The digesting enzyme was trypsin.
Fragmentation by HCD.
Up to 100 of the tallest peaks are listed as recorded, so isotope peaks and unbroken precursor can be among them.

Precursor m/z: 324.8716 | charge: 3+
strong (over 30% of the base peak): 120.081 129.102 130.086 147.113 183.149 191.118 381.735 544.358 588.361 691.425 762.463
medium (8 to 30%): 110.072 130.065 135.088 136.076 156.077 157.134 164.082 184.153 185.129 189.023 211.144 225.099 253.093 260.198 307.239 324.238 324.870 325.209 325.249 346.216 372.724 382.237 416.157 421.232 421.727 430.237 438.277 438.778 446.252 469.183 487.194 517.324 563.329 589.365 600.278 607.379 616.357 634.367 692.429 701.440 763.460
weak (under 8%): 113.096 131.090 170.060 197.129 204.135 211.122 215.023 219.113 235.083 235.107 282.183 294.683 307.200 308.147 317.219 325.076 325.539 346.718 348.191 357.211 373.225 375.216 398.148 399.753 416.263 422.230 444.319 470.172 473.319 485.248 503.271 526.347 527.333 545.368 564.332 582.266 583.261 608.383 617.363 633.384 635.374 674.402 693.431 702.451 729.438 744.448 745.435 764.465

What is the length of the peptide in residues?
It has 9 residues.

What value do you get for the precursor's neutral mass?
Subtract 1.00728 from the m/z and multiply the result by 3: 971.593 Da.

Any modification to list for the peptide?
The answer is no.

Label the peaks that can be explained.
F immonium 120.081, y1-H2O 129.102, y1-NH3 130.086, y1-NH3+i 131.090, y1 147.113, int IA-CO 157.134, a2 183.149, a2+i 184.153, int IA 185.129, int AF-CO 191.118, b2 211.144, int AF 219.113, y2 260.198, b3 282.183, y3 317.219, parent^3 324.870, y6^2 346.216, y6^2+i 346.718, b7^2 357.211, int FAR 375.216, y7^2 381.735, y7^2+i 382.237, y8^2 438.277, y8^2+i 438.778, int AFAR 446.252, y4 473.319, y5-NH3 527.333, y5 544.358, y6-NH3 674.402, y6 691.425, y6+i 692.429, y6+2i 693.431, y7-NH3 745.435, y7 762.463, y7+i 763.460, y7+2i 764.465

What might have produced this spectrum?
PIAFARGIK
Conf.: high